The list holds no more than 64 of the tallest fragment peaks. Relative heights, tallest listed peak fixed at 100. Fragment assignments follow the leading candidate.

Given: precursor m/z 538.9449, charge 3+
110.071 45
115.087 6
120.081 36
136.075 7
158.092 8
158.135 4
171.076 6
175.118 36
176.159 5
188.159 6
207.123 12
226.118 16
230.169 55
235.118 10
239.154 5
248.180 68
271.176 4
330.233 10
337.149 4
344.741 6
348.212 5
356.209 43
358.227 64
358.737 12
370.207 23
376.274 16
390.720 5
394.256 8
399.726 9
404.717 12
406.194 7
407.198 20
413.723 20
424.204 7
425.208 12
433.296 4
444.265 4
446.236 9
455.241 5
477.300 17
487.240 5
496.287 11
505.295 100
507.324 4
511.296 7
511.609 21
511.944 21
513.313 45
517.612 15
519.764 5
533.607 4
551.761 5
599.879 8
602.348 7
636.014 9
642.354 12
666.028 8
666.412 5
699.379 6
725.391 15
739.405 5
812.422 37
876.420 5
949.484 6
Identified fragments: 505.295 b2; 358.227 b1; 230.169 cleaved tag; 110.071 immonium H; 513.313 y4; 812.422 y7-CH4SO; 120.081 immonium F; 175.118 y1; 370.207 b4++; 413.723 b5++; 477.300 a2; 226.118 internal-PQ; 725.391 y6-CH4SO; 517.612 parent-CH4SO+++; 207.123 internal-PH-CO; 404.717 b5-H2O++; 642.354 y5; 496.287 y4-NH3; 235.118 internal-PH; 330.233 a1; 158.092 y1-NH3; 602.348 b3; 949.484 y8-CH4SO; 739.405 b4; 551.761 b7++; 487.240 b6++; 876.420 y7; 271.176 y2-NH3
Hits:
- (tmt)-QFPHSM(ox)EPQLR: 99%
Chemical formula: C68[13C]4H112N19[15N]O20S | Precursor error: -3.6 ppm | Explained intensity: 63% | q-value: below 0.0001 | Measured neutral mass: 1613.813 Da | Order not shown by the fragments: P8-L10

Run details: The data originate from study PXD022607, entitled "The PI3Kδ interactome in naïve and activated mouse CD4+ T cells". The sample material stems from Mus musculus. Streptavidin pull-down of p110δ-AviTag or control from lysates; in-gel trypsin digestion; TMT10plex labelling; high-pH reversed-phase fractionation; nLC-MS/MS on Q Exactive Plus with HCD. Proteolytic enzyme: trypsin. Acquired on Q Exactive Plus with HCD.